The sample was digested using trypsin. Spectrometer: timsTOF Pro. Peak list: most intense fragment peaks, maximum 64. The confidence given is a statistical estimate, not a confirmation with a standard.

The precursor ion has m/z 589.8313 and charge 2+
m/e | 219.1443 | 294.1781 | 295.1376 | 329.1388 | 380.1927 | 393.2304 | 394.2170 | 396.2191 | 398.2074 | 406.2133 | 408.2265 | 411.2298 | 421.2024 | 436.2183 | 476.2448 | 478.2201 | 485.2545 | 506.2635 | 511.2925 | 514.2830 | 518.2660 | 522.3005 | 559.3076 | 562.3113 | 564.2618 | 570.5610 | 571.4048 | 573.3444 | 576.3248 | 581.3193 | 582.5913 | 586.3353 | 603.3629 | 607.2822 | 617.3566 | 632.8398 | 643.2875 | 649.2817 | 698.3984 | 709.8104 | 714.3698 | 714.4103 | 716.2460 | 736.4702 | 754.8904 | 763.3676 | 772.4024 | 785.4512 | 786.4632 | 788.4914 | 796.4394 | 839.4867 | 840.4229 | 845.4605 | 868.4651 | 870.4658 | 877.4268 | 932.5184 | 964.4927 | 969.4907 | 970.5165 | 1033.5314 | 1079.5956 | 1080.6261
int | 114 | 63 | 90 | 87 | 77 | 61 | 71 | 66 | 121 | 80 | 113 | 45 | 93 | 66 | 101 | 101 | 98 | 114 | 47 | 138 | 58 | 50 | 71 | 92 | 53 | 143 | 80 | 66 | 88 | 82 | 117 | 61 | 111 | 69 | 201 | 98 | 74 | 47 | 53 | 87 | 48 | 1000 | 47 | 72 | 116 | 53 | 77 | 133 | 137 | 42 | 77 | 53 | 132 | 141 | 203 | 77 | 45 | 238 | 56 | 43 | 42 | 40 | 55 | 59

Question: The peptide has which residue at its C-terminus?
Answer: The residue is lysine (K).

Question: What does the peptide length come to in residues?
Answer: It contains 11 residues.

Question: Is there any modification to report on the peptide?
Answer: No, nothing to report.

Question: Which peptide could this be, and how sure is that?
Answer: VFFAPAIQTGK [confident, 99%]

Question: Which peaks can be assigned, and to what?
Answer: 714.4103: y7, 932.5184: y9, 617.3566: y6, 785.4512: y8, 562.3113: b5, 581.3193: p-NH3²⁺, 394.2170: b3, 393.2304: y8²⁺, 1079.5956: y10

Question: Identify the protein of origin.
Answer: Outer membrane receptor proteins, mostly Fe transport (SAMN05444388_103225, A0A1M5KUY8), residues 382 to 392.

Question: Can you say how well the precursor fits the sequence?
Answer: m/z (calc) = 589.8320; error = -1.3 ppm.